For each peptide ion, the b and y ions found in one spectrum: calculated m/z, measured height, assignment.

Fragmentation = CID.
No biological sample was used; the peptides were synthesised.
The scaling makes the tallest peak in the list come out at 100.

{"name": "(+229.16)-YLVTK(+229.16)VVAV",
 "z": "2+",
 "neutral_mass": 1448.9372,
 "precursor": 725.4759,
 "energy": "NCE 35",
 "msms": {"393.23": [9, "b1"],"506.32": [12, "b2"],"532.35": [28, "b5^2"],"581.88": [52, "b6^2"],"605.39": [10, "b3"],"631.42": [100, "b7^2"],"666.94": [59, "b8^2"],"706.43": [5, "b4"],"744.52": [3, "y5"],"845.57": [13, "y6"],"944.63": [10, "y7"],"1057.72": [11, "y8"]}}

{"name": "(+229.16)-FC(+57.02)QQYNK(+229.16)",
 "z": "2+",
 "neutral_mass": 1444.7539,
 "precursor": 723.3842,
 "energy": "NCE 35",
 "msms": {"376.28": [98, "y1"],"377.24": [53, "b1"],"391.22": [2, "y4^2"],"490.32": [47, "y2"],"537.27": [32, "b2"],"653.38": [62, "y3"],"665.33": [51, "b3"],"781.44": [38, "y4"],"793.39": [47, "b4"],"909.50": [23, "y5"],"956.45": [34, "b5"],"1069.53": [100, "y6"],"1070.49": [60, "b6"]}}

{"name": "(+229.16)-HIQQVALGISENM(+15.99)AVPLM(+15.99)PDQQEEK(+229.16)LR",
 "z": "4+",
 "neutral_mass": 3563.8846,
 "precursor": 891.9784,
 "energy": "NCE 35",
 "msms": {"368.72": [5, "b4^2"],"418.25": [5, "b5^2"],"453.77": [9, "b6^2"],"480.31": [1, "b2"],"510.31": [8, "b7^2"],"538.82": [16, "b8^2"],"576.98": [6, "y12^3"],"580.34": [3, "y7^2"],"595.37": [5, "b9^2"],"608.37": [3, "b3"],"610.00": [3, "y13^3"],"638.88": [8, "b10^2"],"686.38": [16, "y9^2"],"703.40": [5, "b11^2"],"720.70": [3, "y16^3"],"736.43": [1, "b4"],"760.43": [9, "b12^2"],"792.73": [6, "y18^3"],"816.43": [3, "y11^2"],"830.42": [3, "y19^3"],"833.94": [35, "b13^2"],"835.50": [6, "b5"],"849.43": [4, "y20^3"],"864.96": [88, "y12^2"],"869.46": [35, "b14^2"],"906.54": [6, "b6"],"910.80": [8, "y22^3"],"914.50": [32, "y13^2"],"919.00": [100, "b15^2"],"950.01": [38, "y14^2"],"1019.62": [5, "b7"],"1023.53": [13, "y15^2"],"1076.64": [4, "b8"],"1080.55": [19, "y16^2"],"1097.58": [8, "b18^2"],"1130.93": [4, "b26^3"],"1145.07": [12, "y17^2"],"1146.11": [6, "b19^2"],"1188.59": [22, "y18^2"],"1189.73": [18, "b9"],"1245.13": [3, "y19^2"],"1273.64": [8, "y20^2"],"1274.69": [3, "y8"],"1276.76": [3, "b10"],"1330.19": [1, "y21^2"],"1331.68": [3, "b22^2"],"1405.80": [1, "b11"]}}

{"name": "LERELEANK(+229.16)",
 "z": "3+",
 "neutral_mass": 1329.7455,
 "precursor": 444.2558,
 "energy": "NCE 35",
 "msms": {"243.13": [14, "b2"],"245.66": [32, "y2^2"],"281.18": [50, "y3^2"],"321.18": [14, "b5^2"],"345.70": [14, "y4^2"],"376.28": [91, "y1"],"385.71": [73, "b6^2"],"399.24": [18, "b3"],"421.22": [77, "b7^2"],"478.25": [50, "b8^2"],"490.32": [100, "y2"],"528.28": [14, "b4"],"544.82": [41, "y7^2"],"561.36": [50, "y3"],"609.34": [14, "y8^2"],"641.36": [32, "b5"],"690.40": [5, "y4"],"770.40": [50, "b6"],"841.44": [23, "b7"]}}

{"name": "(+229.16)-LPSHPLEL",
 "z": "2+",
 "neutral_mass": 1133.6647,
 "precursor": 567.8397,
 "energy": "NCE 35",
 "msms": {"261.14": [2, "y2"],"332.70": [9, "b4^2"],"343.25": [3, "b1"],"381.23": [7, "b5^2"],"437.77": [28, "b6^2"],"471.28": [32, "y4"],"502.29": [100, "b7^2"],"527.34": [3, "b3"],"664.40": [51, "b4"],"792.43": [2, "y7"],"874.53": [1, "b6"]}}

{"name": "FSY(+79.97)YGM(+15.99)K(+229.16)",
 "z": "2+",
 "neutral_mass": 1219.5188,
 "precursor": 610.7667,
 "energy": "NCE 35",
 "msms": {"235.11": [4, "b2"],"372.20": [2, "y4^2"],"376.28": [38, "y1"],"478.14": [35, "b3"],"493.72": [25, "y5^2"],"523.31": [16, "y2"],"537.23": [23, "y6^2"],"580.33": [100, "y3"],"641.20": [25, "b4"],"698.22": [5, "b5"],"743.40": [59, "y4"],"845.26": [6, "b6"],"986.43": [14, "y5"],"1073.46": [2, "y6"]}}

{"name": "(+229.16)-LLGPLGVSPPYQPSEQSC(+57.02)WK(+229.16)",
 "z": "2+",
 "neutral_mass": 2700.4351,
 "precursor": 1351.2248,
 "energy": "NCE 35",
 "msms": {"456.34": [15, "b2"],"513.36": [20, "b3"],"562.36": [3, "y2"],"610.41": [4, "b4"],"722.39": [5, "y3"],"723.50": [19, "b5"],"780.52": [52, "b6"],"809.42": [8, "y4"],"868.42": [23, "y12^2"],"879.59": [63, "b7"],"911.94": [5, "y13^2"],"937.48": [11, "y5"],"961.47": [2, "y14^2"],"966.62": [100, "b8"],"1046.52": [1, "y16^2"],"1066.52": [5, "y6"],"1095.05": [4, "y17^2"],"1123.56": [8, "y18^2"],"1153.55": [5, "y7"],"1160.72": [1, "b10"],"1180.10": [4, "y19^2"],"1250.60": [84, "y8"],"1323.79": [13, "b11"],"1378.66": [5, "y9"],"1451.85": [28, "b12"],"1541.73": [4, "y10"],"1635.93": [2, "b14"],"1638.78": [13, "y11"],"1735.83": [87, "y12"],"1764.97": [6, "b15"],"1822.86": [37, "y13"],"1893.03": [3, "b16"],"1921.93": [5, "y14"],"1978.95": [13, "y15"],"1980.06": [6, "b17"]}}

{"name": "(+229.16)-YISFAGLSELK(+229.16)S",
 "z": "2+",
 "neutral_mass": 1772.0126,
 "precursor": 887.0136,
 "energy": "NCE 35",
 "msms": {"393.23": [22, "b1"],"463.31": [9, "y2"],"506.32": [19, "b2"],"517.31": [1, "y8^2"],"576.39": [18, "y3"],"593.35": [18, "b3"],"634.36": [1, "y10^2"],"690.90": [2, "y11^2"],"705.43": [9, "y4"],"740.42": [19, "b4"],"792.47": [37, "y5"],"811.46": [27, "b5"],"834.49": [100, "b11^2"],"868.48": [16, "b6"],"905.55": [7, "y6"],"962.57": [32, "y7"],"981.56": [18, "b7"],"1033.61": [24, "y8"],"1068.59": [6, "b8"],"1180.68": [15, "y9"],"1197.64": [12, "b9"],"1267.71": [27, "y10"],"1310.72": [8, "b10"],"1380.79": [11, "y11"]}}